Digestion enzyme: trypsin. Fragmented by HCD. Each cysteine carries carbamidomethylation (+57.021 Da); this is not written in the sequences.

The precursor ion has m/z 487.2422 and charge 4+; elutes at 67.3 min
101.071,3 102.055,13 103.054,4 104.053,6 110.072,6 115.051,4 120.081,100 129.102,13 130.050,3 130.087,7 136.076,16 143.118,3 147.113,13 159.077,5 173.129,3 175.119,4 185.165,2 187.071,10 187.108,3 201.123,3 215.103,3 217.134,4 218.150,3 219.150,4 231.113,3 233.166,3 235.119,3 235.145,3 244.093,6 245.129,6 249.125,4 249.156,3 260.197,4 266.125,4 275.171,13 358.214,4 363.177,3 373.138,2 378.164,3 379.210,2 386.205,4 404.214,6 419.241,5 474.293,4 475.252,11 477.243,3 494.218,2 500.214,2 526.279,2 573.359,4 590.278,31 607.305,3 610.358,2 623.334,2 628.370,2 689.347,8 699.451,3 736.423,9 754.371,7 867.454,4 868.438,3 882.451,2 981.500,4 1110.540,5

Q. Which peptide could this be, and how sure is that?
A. MPHQLFIGGEFVDAEGAK
How sure: high, 99%
Other candidates: none

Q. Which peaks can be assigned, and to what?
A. y1 at 147.11, y2 at 218.15, y3 at 275.17, y4 at 404.21, y5 at 475.25, y6 at 590.28, y7 at 689.35, b4 at 494.22, b5 at 607.31, b6 at 754.37, b7 at 867.45, b9 at 981.50, b10 at 1110.54, y1-H2O at 129.10, y1-NH3 at 130.09, y2-NH3 at 201.12, y4-H2O at 386.21, internal GG at 115.05, internal GE-CO at 159.08, internal GE at 187.07, internal VD-CO at 187.11, internal VD at 215.10, internal PH at 235.12, internal GGE at 244.09, internal HQ at 266.13, internal PHQ at 363.18, internal DAEG at 373.14, internal HQL at 379.21, internal HQLF at 526.28, internal PHQLF at 623.33, Imm-Q at 101.07, Imm-E at 102.06, Imm-M at 104.05, Imm-H at 110.07, Imm-F at 120.08

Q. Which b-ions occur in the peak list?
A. b4, b5, b6, b7, b9 and b10.

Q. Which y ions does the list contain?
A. y1, y2, y3, y4, y5, y6 and y7.

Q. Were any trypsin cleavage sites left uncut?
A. None present.

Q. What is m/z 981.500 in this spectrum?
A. The m/z 981.500 peak is b9, meaning the first 9 residues (MPHQLFIGG), charge 1+.